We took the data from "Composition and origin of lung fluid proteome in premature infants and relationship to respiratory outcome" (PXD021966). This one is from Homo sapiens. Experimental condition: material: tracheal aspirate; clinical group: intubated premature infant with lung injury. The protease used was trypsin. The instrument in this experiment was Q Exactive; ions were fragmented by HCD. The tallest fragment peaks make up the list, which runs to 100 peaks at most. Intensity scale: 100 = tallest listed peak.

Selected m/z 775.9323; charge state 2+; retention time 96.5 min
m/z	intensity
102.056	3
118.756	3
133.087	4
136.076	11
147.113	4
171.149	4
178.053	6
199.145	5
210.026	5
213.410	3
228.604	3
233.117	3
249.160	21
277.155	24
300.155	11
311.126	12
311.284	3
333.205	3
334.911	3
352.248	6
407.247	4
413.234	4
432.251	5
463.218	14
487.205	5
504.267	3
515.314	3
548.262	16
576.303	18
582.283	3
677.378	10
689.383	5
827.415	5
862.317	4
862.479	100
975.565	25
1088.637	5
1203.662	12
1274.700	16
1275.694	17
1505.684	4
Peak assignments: 862.48 (y8) | 975.57 (y9) | 277.16 (b2) | 249.16 (a2) | 576.30 (b5) | 1275.69 (y12 iso1) | 1274.70 (y12) | 463.22 (b4) | 1203.66 (y11) | 136.08 (Imm-Y) | 300.16 (int LAD) | 689.38 (b6) | 1088.64 (y10) | 432.25 (y4) | 413.23 (int LADL)
Proposed sequence: YLADLLPSVFGSLR (confidence 0.90)
Calculated monoisotopic mass: 1549.8504 Da | Precursor mass error: -0.2 ppm | Explained intensity: 69% | Bond coverage: 6 of 13 | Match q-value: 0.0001 | Organism: Homo sapiens | Precursor neutral mass: 1549.850 Da | Residues the ladder does not order: Y1-L2, P7-F10, G11-R14